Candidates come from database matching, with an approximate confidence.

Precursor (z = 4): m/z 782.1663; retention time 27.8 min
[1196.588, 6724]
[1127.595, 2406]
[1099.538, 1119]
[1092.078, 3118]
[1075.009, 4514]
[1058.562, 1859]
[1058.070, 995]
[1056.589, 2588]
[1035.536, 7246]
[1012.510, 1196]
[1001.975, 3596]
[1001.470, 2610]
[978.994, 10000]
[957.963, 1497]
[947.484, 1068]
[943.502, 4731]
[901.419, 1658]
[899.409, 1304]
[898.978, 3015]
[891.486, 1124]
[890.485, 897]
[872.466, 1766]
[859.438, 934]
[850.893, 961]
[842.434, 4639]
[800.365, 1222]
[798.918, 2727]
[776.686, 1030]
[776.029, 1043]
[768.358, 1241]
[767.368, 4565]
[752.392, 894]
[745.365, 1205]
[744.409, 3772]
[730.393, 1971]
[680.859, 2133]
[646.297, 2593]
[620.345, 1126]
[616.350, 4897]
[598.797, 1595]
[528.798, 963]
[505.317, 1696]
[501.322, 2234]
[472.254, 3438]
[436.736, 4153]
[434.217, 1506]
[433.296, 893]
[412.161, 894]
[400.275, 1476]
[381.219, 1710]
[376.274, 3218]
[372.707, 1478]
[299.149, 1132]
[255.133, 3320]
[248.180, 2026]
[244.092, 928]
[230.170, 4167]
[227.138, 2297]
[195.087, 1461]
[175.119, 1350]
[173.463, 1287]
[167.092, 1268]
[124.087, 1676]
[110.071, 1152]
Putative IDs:
1) (+229.16)-GLTDQQALIC(+57.02)ISHVK(+229.16)EEVPDC(+57.02)VR [99%]
Mods: a TMT 6/10/11-plex tag on the N-terminus, carbamidomethylation on C10, a TMT 6/10/11-plex tag on K15 and carbamidomethylation on C21
Theoretical neutral mass: 3124.6415 Da
Backbone bonds with an ion: 17 of 22
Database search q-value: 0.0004
Protein match: Putative ABC transporter protein (CTHT_0039540, G0S4B1)
Position in protein: 610-632
Species: Chaetomium thermophilum
Neutral mass: 3124.636 Da
Residues the ladder does not order: G1-L2, K15-E17, P19-D20, C21-V22
Marked peaks:
* 175.119 = y1
* 434.217 = y3
* 646.297 = y5
* 745.365 = y6
* 680.859 = y9++
* 730.393 = y10++
* 798.918 = y11++
* 842.434 = y12++
* 898.978 = y13++
* 978.994 = y14++
* 1035.536 = y15++
* 1092.078 = y16++
* 1127.595 = y17++
* 400.275 = b2
* 501.322 = b3
* 616.350 = b4
* 744.409 = b5
* 872.466 = b6
* 943.502 = b7
* 1056.589 = b8
* 244.092 = int. DQ
* 110.071 = imm. H
* 230.170 = intact tag

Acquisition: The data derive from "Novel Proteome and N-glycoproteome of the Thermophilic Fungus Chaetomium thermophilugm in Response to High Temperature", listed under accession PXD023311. Sample from Thermochaetoides thermophila. The sample: strain: CGMCC 3.17990; material: mycelium; medium: CCM medium; time: 3 days growth; temperature: 30, 50 and 55 °C mixed in one TMT set; fraction: 2. Protease used: trypsin. The peptide ions were fragmented by HCD; the mass spectrometer was Q Exactive Plus.